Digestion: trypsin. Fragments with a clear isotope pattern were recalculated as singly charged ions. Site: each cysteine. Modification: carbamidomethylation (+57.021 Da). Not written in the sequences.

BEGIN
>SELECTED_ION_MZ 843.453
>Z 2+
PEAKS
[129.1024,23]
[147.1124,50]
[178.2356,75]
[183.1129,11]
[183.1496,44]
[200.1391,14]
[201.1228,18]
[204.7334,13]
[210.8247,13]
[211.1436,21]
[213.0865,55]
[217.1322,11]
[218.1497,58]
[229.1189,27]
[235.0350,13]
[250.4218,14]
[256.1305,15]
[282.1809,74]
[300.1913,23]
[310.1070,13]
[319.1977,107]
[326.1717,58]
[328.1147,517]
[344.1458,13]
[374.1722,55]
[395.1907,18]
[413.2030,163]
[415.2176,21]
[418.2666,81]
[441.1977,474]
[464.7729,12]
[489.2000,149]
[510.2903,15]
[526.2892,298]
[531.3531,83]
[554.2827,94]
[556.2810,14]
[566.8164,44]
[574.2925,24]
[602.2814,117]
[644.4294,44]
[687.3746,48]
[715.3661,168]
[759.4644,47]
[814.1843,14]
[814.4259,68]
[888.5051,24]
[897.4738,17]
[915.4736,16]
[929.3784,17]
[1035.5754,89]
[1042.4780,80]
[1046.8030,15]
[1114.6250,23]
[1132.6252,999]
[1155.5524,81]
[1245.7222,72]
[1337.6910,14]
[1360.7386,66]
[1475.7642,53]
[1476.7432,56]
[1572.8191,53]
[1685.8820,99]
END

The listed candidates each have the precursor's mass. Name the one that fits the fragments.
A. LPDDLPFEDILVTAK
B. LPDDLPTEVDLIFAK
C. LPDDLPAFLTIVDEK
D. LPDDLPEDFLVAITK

The answer is A. Totals of matched b and y ions: 21 for A, 13 for B, 12 for C and 16 for D.

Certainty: 99%
Explained peaks:
129.1024  y1-H2O
147.1124  y1
183.1496  a2
200.1391  y2-H2O
201.1228  y2-NH3
211.1436  b2
213.0865  internal-PD
218.1497  y2
229.1189  internal-DL
319.1977  y3
326.1717  b3
328.1147  internal-PDD
344.1458  internal-DDL
374.1722  internal-PFE
413.2030  a4
418.2666  y4
441.1977  b4
489.2000  internal-PFED
526.2892  a5
531.3531  y5
554.2827  b5
566.8164  y10++
602.2814  internal-PFEDI
644.4294  y6
715.3661  internal-PFEDIL
759.4644  y7
888.5051  y8
1035.5754  y9
1042.4780  b9
1114.6250  y10-H2O
1132.6252  y10
1155.5524  b10
1245.7222  y11
1360.7386  y12
1475.7642  y13
1572.8191  y14